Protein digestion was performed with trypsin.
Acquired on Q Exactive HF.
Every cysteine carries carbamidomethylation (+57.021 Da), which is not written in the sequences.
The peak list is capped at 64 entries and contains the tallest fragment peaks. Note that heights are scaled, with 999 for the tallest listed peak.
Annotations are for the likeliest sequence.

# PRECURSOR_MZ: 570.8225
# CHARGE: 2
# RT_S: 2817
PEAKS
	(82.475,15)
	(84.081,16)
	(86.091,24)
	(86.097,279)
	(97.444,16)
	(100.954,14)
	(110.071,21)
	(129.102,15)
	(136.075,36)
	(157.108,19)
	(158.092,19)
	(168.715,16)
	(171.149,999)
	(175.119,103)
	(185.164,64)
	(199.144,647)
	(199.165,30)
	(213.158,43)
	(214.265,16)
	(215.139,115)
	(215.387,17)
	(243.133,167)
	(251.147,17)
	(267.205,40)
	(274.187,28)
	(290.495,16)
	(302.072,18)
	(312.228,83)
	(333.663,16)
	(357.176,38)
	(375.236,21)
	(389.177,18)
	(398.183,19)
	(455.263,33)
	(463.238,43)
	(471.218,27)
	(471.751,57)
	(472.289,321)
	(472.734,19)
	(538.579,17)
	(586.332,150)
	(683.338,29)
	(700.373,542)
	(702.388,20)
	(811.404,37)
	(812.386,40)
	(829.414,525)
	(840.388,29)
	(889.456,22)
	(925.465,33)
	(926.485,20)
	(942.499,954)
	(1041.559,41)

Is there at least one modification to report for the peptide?
None.

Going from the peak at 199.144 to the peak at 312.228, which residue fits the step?
Gap of 113.084 observed, consistent with residue mass 113.084 for leucine or isoleucine (L/I).

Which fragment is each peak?
* 175.119 = y1
* 274.187 = y2
* 375.236 = y3
* 472.289 = y4
* 586.332 = y5
* 700.373 = y6
* 829.414 = y7
* 942.499 = y8
* 471.751 = y8^2
* 1041.559 = y9
* 199.144 = b2
* 312.228 = b3
* 157.108 = y1-H2O
* 158.092 = y1-NH3
* 455.263 = y4-NH3
* 811.404 = y7-H2O
* 812.386 = y7-NH3
* 925.465 = y8-NH3
* 463.238 = y8-NH3^2
* 171.149 = a2
* 185.164 = int(VL-CO)
* 213.158 = int(VL)
* 215.139 = int(LE-CO)
* 243.133 = int(LE)
* 357.176 = int(LEN)
* 471.218 = int(LENN)
* 86.097 = imm L/I

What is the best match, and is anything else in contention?
VVLENNPTVR [almost certain]

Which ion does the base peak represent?
The peak at m/z 171.149 is a2: the first 2 residues (VV), charge 1+, minus CO.

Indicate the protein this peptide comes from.
MlpA (BATR1942_06160, A0ABM5LWN6), residues 13 to 22.

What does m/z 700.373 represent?
m/z 700.373 corresponds to y6, i.e. the last 6 residues (NNPTVR), charge 1+.

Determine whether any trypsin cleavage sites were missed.
Missed cleavages: none.